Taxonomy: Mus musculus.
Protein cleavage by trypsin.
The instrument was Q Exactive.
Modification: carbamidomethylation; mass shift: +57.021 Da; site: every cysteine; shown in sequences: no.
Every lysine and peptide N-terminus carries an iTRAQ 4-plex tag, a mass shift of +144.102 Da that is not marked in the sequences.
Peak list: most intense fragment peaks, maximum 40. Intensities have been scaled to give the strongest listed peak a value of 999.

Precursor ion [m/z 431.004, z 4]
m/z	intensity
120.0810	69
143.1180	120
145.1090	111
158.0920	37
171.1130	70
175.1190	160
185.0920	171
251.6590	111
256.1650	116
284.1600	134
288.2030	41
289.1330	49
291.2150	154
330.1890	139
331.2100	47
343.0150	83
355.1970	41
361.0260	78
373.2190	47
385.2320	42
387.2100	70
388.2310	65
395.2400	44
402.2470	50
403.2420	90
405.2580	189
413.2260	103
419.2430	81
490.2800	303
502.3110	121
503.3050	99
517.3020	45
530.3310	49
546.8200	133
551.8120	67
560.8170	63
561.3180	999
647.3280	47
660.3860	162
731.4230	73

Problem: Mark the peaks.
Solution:
  120.0810 immonium F
  145.1090 cleaved tag
  251.6590 y(3)++
  284.1600 SVP internal
  291.2150 y(1)
  373.2190 b(2)
  388.2310 y(2)-NH3
  395.2400 b(5)++
  405.2580 y(2)
  502.3110 y(3)
  517.3020 b(7)++
  551.8120 b(8)-H2O++
  560.8170 b(8)++

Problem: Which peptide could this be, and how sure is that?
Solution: LDFLRPFSVPNK [very high]